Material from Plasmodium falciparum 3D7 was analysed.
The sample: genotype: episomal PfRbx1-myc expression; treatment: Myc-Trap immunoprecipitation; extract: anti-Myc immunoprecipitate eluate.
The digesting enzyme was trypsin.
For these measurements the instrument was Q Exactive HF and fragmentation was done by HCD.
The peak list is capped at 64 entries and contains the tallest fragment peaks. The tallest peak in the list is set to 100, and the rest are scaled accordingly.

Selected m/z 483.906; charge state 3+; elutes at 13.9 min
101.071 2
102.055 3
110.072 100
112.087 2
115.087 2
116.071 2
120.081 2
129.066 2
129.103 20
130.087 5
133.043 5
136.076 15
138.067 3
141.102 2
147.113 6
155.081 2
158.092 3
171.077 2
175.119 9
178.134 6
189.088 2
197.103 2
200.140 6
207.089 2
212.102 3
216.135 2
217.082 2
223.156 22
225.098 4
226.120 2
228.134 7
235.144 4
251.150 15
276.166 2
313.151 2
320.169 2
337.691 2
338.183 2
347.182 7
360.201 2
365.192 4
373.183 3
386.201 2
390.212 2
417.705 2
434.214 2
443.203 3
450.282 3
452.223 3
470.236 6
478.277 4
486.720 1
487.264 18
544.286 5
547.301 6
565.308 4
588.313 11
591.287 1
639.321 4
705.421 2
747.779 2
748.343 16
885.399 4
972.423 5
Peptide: HINISHC[Carbamidomethyl]TPNTR (confidence 0.99)
Mods: carbamidomethylation on C7 | Elemental formula: C59H96N22O19S | Monoisotopic mass: 1448.6943 Da | Taxon: Plasmodium falciparum | Neutral mass: 1448.696 Da | Order not fixed by the main ion series: H1-I2
What each peak is: imm H (110.072), imm R-NH3 (112.087), imm C(cam) (133.043), y1-NH3 (158.092), y1 (175.119), internal SH-CO (197.103), internal IN-CO (200.140), internal SH-H2O (207.089), internal PN (212.102), a2 (223.156), internal SH (225.098), internal IN (228.134), b2 (251.150), y2 (276.166), internal TPN (313.151), internal ISH-H2O (320.169), internal ISH (338.183), b3-H2O (347.182), b3 (365.192), y3-NH3 (373.183), y3 (390.212), y7²⁺ (443.203), a4 (450.282), internal NISH (452.223), y4-NH3 (470.236), b4 (478.277), y8²⁺ (486.720), y4 (487.264), b5-H2O (547.301), b5 (565.308), y5 (588.313), y6 (748.343), y7 (885.399), y8 (972.423)